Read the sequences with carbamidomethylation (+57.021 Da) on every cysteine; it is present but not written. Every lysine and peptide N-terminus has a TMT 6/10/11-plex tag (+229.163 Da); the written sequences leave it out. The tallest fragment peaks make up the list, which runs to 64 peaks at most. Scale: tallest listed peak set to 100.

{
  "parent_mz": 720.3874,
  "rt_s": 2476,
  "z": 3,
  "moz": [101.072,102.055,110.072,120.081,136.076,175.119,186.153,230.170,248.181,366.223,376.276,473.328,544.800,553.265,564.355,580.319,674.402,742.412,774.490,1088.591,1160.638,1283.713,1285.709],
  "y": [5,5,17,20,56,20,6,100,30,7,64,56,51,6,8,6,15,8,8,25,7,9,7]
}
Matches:
* REPFTLDAYYNSPK (prob. 0.90)
Modifications: only the fixed ones
Molecular formula: C94[13C]8H153N21[15N]2O28
Precursor error: -2.8 ppm
Bonds covered: 5 of 13
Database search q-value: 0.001
Species: Danio rerio
Annotation: 102.055 [imm. E], 120.081 [imm. F], 136.076 [imm. Y], 230.170 [whole tag], 376.276 [y1+], 473.328 [y2+], 544.800 [b7++], 580.319 [b8++], 674.402 [y4+], 742.412 [b4-NH3+], 1088.591 [b7+]

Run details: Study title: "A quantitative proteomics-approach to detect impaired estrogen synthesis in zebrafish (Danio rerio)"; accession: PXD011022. In terms of species, the sample is from Danio rerio. The sample: material: testis; time: 21 days exposure. Enzyme: trypsin. The peptides were measured on Q Exactive.